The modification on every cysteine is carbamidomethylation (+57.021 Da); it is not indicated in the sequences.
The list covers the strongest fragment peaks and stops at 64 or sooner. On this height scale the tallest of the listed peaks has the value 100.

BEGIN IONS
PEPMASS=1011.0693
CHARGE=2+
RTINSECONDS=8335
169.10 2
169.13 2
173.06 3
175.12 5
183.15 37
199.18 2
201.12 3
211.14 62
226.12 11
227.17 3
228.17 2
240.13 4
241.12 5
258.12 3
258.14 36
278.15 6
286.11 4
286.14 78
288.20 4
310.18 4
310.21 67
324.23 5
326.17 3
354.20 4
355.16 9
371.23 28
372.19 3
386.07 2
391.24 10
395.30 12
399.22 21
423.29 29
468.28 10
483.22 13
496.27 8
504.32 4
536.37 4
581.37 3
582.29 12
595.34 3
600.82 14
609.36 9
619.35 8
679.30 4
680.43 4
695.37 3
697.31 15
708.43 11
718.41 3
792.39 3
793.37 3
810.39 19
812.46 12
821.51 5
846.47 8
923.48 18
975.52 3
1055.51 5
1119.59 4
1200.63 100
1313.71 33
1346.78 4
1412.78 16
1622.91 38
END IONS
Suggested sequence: N(deam)GILPIVLPQEQVDILMK
Posterior probability: 65%
Next best: N(deam)GILPIVLPQEQVDLLMK (35%)
These differ only by I and L, which have the same mass.
Observed mass: 2020.124 Da
Assigned peaks under the best match: b_2 = 173.06; int LP-CO = 183.15; int IL-CO = 199.18; int LP = 211.14; int PQ = 226.12; int IL = 227.17; a_3 = 258.14; y_2 = 278.15; b_3 = 286.14; int PIV = 310.21; int ILP = 324.23; int PQE = 355.16; a_4 = 371.23; y_3 = 391.24; b_4 = 399.22; int LPIV = 423.29; a_5 = 468.28; int PQEQ = 483.22; b_5 = 496.27; y_4 = 504.32; a_6 = 581.37; int PQEQV = 582.29; y_10²⁺ = 600.82; b_6 = 609.36; y_5 = 619.35; a_7 = 680.43; int PQEQVD = 697.31; b_7 = 708.43; y_6 = 718.41; b_8 = 821.51; y_7 = 846.47; y_8 = 975.52; y_10 = 1200.63; y_11 = 1313.71; y_12 = 1412.78; y_14 = 1622.91

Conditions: Species in the dataset: Alteromonas macleodii and Ruegeria pomeroyi DSS-3. Protease for the digest: trypsin. The mass spectrometer used for acquisition was Orbitrap Fusion.